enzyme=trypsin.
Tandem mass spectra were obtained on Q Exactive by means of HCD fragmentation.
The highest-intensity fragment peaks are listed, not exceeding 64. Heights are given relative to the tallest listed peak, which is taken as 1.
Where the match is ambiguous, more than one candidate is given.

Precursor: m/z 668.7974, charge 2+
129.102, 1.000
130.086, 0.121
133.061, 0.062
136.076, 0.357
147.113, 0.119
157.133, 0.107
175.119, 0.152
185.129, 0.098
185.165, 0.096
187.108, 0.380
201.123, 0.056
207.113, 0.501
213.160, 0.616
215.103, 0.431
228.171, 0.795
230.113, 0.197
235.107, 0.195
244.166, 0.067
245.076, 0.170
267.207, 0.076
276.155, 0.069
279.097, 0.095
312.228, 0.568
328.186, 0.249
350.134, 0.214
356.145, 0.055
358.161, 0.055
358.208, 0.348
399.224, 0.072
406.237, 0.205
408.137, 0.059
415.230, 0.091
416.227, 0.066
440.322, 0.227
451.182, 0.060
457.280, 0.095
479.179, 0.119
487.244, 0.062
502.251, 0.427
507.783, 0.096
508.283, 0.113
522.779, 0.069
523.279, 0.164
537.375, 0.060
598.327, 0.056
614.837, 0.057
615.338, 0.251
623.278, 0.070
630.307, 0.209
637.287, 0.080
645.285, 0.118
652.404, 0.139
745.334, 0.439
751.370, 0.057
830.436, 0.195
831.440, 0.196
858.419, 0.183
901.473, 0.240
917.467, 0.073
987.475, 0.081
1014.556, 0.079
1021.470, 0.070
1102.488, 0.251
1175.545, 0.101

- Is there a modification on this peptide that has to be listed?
  No.

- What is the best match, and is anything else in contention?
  {"AYDEIDGAPEEK": "99%"}

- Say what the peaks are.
  y(1)-H2O	129.102
a(2)	207.113
y(7)	745.334
y(4)	502.251
imm(Y)	136.076
y(10)	1102.488
b(3)	350.134
y(6)	630.307
b(2)	235.107
y(8)	858.419
y(1)-NH3	130.086
b(4)	479.179
y(1)	147.113
y(2)	276.155
a(4)	451.182
internal YDE	408.137
internal PEE	356.145
internal DEI	358.161

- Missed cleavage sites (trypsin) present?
  No, none.

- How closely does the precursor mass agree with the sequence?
  Calculation gives m/z 668.7988, hence an error of -2.1 ppm.

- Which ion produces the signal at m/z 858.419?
  Peak at m/z 858.419, assigned y(8): the last 8 residues (IDGAPEEK), charge 1+.